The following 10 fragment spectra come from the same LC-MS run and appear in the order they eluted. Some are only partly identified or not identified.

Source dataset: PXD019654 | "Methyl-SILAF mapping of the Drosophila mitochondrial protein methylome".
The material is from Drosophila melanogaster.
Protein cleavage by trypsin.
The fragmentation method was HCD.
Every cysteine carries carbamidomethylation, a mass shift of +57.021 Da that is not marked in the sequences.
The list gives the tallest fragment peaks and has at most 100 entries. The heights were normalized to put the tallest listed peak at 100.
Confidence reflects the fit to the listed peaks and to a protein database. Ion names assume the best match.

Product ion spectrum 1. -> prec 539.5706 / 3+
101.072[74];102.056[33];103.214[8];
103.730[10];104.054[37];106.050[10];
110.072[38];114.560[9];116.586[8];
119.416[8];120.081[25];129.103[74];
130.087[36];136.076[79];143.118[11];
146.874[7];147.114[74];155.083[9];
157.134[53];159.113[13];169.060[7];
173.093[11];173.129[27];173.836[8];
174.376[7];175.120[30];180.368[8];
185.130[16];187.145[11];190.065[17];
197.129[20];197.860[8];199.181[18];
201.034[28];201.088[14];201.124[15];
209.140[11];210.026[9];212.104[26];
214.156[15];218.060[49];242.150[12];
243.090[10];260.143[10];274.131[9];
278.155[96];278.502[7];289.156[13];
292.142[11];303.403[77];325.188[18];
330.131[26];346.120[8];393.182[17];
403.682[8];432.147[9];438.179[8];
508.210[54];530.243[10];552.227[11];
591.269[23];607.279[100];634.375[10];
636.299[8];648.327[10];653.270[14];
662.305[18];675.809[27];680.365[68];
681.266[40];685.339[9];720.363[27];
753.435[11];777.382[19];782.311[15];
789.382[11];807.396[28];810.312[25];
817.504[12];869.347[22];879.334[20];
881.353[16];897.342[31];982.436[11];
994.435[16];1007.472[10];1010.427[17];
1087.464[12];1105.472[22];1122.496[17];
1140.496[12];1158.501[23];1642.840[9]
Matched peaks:
147.11 y1 +K
278.16 y2 +M
393.18 y3 +D
508.21 y4 +D
607.28 y5 +V
720.36 y6 +L
807.40 y7 +S
1087.46 y9 +E[Cation:Na]E
1158.50 y10 +A
636.30 y11(2+) +I
218.06 b2 +GC
346.12 b3 +Q
530.24 b5 +IA
681.27 b6 +E[Cation:Na]
810.31 b7 +E
897.34 b8 +S
1010.43 b9 +L
129.10 y1-H2O
130.09 y1-NH3
260.14 y2-H2O
789.38 y7-H2O
1140.50 y10-H2O
879.33 b8-H2O
190.07 a2
653.27 a6
782.31 a7
869.35 a8
982.44 a9
330.13 internal VDD
101.07 Imm-Q
102.06 Imm-E
104.05 Imm-M
Proposed sequence: GCQIAEESLVDDMK and a sodium ion in place of a proton (+21.982 Da), position not fixed by the fragments (probable)

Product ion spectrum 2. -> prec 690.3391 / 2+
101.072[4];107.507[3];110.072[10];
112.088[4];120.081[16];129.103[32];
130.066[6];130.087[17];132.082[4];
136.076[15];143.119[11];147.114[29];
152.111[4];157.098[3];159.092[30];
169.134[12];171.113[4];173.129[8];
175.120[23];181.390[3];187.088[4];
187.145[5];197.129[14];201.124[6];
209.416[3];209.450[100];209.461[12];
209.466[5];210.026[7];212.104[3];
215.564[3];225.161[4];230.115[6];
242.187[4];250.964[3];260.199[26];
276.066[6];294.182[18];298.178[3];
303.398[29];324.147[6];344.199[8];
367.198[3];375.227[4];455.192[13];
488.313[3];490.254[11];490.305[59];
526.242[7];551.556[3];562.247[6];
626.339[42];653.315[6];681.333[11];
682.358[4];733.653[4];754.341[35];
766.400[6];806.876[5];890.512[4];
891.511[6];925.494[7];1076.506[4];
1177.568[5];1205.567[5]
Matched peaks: -
Proposed sequence: unidentified

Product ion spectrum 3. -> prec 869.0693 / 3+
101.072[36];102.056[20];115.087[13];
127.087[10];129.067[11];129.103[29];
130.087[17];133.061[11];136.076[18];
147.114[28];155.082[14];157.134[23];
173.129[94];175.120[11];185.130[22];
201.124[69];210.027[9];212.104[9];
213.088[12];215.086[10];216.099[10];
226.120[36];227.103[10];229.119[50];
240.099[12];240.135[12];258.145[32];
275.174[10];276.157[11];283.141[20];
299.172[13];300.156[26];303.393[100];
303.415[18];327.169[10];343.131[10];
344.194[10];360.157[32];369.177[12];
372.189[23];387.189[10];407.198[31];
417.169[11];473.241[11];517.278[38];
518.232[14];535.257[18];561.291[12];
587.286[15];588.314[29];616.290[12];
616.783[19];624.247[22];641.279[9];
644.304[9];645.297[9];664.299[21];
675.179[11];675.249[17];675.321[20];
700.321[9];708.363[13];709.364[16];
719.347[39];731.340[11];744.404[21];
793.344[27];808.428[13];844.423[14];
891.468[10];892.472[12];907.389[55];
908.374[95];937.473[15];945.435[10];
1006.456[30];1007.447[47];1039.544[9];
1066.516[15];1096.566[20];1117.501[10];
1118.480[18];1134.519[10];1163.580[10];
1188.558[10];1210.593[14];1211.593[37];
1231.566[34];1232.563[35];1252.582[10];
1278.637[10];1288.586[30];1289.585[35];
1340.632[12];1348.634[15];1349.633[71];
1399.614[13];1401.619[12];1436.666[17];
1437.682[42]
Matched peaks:
147.11 y1 +K
276.16 y2 +E
407.20 y3 +M
535.26 y4 +Q
664.30 y5 +E
793.34 y6 +E
908.37 y7 +N[Deamidated]
1007.45 y8 +V
1232.56 y10 +PQ
616.78 y10(2+)
1289.59 y11 +G
645.30 y11(2+)
1117.50 y19(2+)
1252.58 y22(2+) +VGN
201.12 b2 +TV
258.15 b3 +G
372.19 b4 +N
731.34 b7 +PFD
844.42 b8 +L
1188.56 b11 +NTE
129.10 y1-H2O
130.09 y1-NH3
518.23 y4-NH3
1118.48 y9-NH3
1399.61 y12-H2O
700.32 y12-H2O(2+)
240.14 b3-H2O
173.13 a2
344.19 a4
283.14 internal QGP
360.16 internal PFD
473.24 internal PFDL
587.29 internal PFDLN
101.07 Imm-Q
102.06 Imm-E
Proposed sequence: TVGNPFDLNTEQGPQVN[Deamidated]EEQMEK (outside chance); TVGNPFDLNTEQGPQVNEEQMEK with an M+1 precursor (outside chance); TVGNPFDLN[Deamidated]TEQGPQVNEEQMEK (outside chance); TVGNPFDLNTEQ[Deamidated]GPQVNEEQMEK (outside chance)

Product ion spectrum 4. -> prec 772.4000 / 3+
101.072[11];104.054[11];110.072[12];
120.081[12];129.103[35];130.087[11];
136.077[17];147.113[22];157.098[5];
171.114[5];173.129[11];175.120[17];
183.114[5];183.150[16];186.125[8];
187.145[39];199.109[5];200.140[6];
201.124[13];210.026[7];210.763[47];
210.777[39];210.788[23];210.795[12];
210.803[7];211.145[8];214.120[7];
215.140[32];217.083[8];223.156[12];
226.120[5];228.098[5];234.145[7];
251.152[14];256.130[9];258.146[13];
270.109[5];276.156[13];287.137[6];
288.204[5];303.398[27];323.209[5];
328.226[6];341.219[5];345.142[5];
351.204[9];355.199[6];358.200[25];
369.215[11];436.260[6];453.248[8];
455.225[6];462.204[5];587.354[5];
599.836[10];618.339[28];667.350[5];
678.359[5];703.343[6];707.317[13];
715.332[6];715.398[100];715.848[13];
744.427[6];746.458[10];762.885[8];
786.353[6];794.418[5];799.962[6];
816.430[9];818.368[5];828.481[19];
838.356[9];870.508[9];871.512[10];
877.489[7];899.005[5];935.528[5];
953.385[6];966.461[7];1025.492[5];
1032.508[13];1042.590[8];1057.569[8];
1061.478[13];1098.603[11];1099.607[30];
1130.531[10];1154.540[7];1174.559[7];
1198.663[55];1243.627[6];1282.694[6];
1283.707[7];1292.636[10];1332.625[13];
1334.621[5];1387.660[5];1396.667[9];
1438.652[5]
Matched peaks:
175.12 y1 +R
618.34 y6
715.40 y7 +P
358.20 y7(2+)
828.48 y8 +L
1282.69 y14
215.14 b2 +TI
328.23 b3 +L
1032.51 b9
1387.66 b14
187.15 a2
214.12 internal GGV
226.12 internal PGA
341.22 internal ILN
455.23 internal PGSGGV
462.20 internal SDKM
104.05 Imm-M
120.08 Imm-F
1283.71 y14 isotope
Proposed sequence: TILNESDKMPGSGGVLPPGAAFR with an M+1 precursor (probable)
Molecular formula: C101H164N28O32S
Monoisotopic mass: 2313.1787 Da
Backbone bonds with an ion: 8 of 22

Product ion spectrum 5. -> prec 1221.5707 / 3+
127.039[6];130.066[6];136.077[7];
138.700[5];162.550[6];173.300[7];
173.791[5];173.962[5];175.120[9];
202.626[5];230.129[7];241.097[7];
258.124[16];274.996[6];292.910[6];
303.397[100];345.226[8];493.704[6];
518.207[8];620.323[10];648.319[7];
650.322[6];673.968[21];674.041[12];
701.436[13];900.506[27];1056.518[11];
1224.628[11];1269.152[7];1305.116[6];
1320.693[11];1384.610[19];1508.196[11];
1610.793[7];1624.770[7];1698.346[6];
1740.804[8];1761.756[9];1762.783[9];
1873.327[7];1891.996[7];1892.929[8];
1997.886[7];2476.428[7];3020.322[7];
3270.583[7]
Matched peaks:
175.12 y1 +R
345.23 y3 +AV
701.44 y6 +VKE
1624.77 y13
1305.12 y21(2+)
258.12 b2 +WA
648.32 b5 +YNL
518.21 b4-NH3
1384.61 b12-NH3
230.13 a2
620.32 a5
136.08 Imm-Y
Proposed sequence: WAYNLSGFNQYGLHRDDCLYENEDVKEAVR with an M+1 precursor (uncertain); WAYNLSGFN[Deamidated]QYGLHRDDCLYENEDVKEAVR (outside chance)
Deamidation and a 13C precursor both add about 1 Da.

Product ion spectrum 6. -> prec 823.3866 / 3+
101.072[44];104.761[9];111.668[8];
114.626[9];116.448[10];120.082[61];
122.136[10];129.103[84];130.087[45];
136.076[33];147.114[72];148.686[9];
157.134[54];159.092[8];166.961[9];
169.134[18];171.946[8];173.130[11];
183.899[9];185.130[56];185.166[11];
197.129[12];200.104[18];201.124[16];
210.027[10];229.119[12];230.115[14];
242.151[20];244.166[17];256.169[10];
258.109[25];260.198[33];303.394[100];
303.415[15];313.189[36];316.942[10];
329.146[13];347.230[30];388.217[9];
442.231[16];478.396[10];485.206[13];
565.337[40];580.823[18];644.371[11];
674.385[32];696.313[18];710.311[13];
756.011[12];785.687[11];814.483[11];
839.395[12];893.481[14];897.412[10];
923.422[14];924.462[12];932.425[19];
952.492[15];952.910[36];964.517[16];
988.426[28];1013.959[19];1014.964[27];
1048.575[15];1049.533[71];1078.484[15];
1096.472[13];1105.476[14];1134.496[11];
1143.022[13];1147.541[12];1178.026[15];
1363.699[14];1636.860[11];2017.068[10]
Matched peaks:
147.11 y1 +K
260.20 y2 +L
347.23 y3 +S
565.34 y5 +AF
1049.53 y11
932.43 y19(2+)
1013.96 y20(2+) +Y
1078.48 y21(2+) +E
1178.03 y23(2+) +AQ
785.69 y23(3+)
185.13 b2 +LA
313.19 b3 +Q
442.23 b4 +E
129.10 y1-H2O
130.09 y1-NH3
923.42 y19-H2O(2+)
157.13 a2
329.15 internal AQE
101.07 Imm-Q
120.08 Imm-F
136.08 Imm-Y
Proposed sequence: LAQEYAGSFALTEPGAGSDAFSLK plus a calcium ion in place of two protons (+37.947 Da), site not determined (uncertain)

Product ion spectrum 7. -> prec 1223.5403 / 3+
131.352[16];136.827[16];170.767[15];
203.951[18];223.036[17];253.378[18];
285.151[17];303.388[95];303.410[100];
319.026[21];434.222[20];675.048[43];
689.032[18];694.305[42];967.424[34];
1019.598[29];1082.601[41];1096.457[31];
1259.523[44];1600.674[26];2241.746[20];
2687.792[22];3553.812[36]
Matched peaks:
434.22 y3 +QMR
694.31 y5 +ME
967.42 y7 +SW
1096.46 y8 +E
1259.52 y9 +Y
1600.67 b13
Proposed sequence: LEEGEPPQHYYQEPQTPEQQYESWMEQMR with an M+1 precursor (uncertain)

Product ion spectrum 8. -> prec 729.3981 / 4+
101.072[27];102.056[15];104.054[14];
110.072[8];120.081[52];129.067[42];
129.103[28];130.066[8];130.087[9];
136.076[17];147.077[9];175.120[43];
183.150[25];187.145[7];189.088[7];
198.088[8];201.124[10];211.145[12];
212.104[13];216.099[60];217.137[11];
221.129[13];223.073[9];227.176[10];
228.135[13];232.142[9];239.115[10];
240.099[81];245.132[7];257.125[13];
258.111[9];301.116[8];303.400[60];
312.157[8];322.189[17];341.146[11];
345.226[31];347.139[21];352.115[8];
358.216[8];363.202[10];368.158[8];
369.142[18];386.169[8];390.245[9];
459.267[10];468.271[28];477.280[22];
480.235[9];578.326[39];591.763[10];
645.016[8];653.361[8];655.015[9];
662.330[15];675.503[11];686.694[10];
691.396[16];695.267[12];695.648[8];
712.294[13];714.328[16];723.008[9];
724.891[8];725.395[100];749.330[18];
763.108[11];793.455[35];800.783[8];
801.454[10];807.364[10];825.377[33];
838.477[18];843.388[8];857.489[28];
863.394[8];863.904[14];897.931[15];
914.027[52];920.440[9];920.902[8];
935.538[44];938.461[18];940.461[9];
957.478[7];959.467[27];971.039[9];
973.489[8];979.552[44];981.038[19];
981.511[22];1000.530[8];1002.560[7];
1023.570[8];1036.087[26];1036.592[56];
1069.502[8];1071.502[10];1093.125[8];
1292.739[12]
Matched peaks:
175.12 y1 +R
390.25 y3 +SK
477.28 y4 +S
578.33 y5 +T
725.40 y6 +F
363.20 y6(2+)
838.48 y7 +I
935.54 y8 +P
468.27 y8(2+)
1292.74 y11 +PLF
793.46 y13(2+) +HR
857.49 y14(2+) +Q
914.03 y15(2+) +I
979.55 y16(2+) +M
653.36 y16(3+)
1036.09 y17(2+) +L
800.78 y20(3+) +DTL
257.13 b2 +QQ
386.17 b3 +E
843.39 b7
459.27 y4-H2O
971.04 y16-NH3(2+)
239.12 b2-H2O
240.10 b2-NH3
368.16 b3-H2O
369.14 b3-NH3
712.29 b6-H2O
825.38 b7-H2O
938.46 b8-H2O
1069.50 b9-H2O
981.51 b16-NH3(2+)
101.07 a1
724.89 precursor-NH3(4+)
183.15 internal PL-CO
189.09 internal TS
211.15 internal PL
217.14 internal LM-CO
227.18 internal LL
245.13 internal LM
258.11 internal QE
358.22 internal LLM
102.06 Imm-E
104.05 Imm-M
110.07 Imm-H
120.08 Imm-F
1036.59 y17(2+) isotope
Proposed sequence: QQEQDTLLMIQHRPLFPIFTSSKR with an M+1 precursor (secure)
Molecular formula: C130H209N37O37S
Monoisotopic mass: 2912.5331 Da
Backbone bonds with an ion: 16 of 23

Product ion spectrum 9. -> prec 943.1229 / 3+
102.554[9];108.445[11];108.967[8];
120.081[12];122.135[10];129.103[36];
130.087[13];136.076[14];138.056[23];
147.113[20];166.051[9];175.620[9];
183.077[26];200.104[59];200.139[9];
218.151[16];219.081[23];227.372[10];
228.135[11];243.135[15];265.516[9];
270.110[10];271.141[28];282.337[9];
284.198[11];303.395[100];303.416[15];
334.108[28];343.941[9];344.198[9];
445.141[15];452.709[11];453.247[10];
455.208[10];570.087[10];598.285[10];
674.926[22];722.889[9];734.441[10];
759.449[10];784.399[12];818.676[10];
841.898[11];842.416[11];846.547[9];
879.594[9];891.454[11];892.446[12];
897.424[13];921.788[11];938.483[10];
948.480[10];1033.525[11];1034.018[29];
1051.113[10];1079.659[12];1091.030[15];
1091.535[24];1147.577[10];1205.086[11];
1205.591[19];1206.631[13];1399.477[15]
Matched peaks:
147.11 y1 +K
218.15 y2 +A
1206.63 y12
784.40 y15(2+) +DFV
891.45 y17(2+) +VD
1033.53 y20(2+) +GNL
1091.03 y21(2+) +D
1147.58 y22(2+) +L
1205.09 y23(2+) +D
200.10 b2 +AQ
271.14 b3 +A
129.10 y1-H2O
130.09 y1-NH3
200.14 y2-H2O
183.08 b2-NH3
334.11 internal AM[Oxidation]D
120.08 Imm-F
1034.02 y20(2+) isotope
1091.54 y21(2+) isotope
1205.59 y23(2+) isotope
Proposed sequence: AQAM[Oxidation]DLDGNLVDDFVFDRGQGSGALAK with an M+1 precursor (probable)
Molecular formula: C120H188N34O43S
Monoisotopic mass: 2825.3290 Da
Backbone bonds with an ion: 11 of 26

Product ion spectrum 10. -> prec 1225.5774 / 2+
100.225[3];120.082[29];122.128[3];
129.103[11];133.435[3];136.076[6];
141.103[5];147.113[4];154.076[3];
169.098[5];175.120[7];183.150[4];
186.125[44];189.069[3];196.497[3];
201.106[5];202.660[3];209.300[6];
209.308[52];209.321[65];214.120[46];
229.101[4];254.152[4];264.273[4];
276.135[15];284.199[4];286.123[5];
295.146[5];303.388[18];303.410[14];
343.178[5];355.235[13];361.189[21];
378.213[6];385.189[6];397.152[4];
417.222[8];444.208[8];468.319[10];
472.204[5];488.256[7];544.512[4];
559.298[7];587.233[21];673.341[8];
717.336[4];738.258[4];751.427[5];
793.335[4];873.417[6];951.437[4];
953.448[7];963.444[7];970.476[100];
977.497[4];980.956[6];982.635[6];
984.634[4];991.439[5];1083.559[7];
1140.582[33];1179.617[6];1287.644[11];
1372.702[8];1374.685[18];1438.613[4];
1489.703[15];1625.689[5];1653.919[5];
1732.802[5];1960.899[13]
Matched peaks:
175.12 y1 +R
417.22 y3 +NQ
488.26 y4 +A
559.30 y5 +A
673.34 y6 +N
873.42 y8 +AE
970.48 y9 +P
1083.56 y10 +L
1140.58 y11 +G
1287.64 y12 +F
1374.69 y13 +S
1489.70 y14 +D
1732.80 y16 +GW
1960.90 y18 +PM
980.96 y18(2+)
214.12 b2 +NV
361.19 b3 +F
717.34 b6 +QPM
953.45 y9-NH3
343.18 b3-H2O
186.13 a2
141.10 internal PA-CO
169.10 internal PA
189.07 internal MG
201.11 internal PM-CO
229.10 internal PM
276.14 internal FQ
286.12 internal PMG
472.20 internal PMGW
587.23 internal PMGWD
120.08 Imm-F
Proposed sequence: NVFQPMGWDSFGLPAENAANQR with an M+1 precursor (secure)
Molecular formula: C108H157N31O33S
Monoisotopic mass: 2448.1281 Da
Backbone bonds with an ion: 16 of 21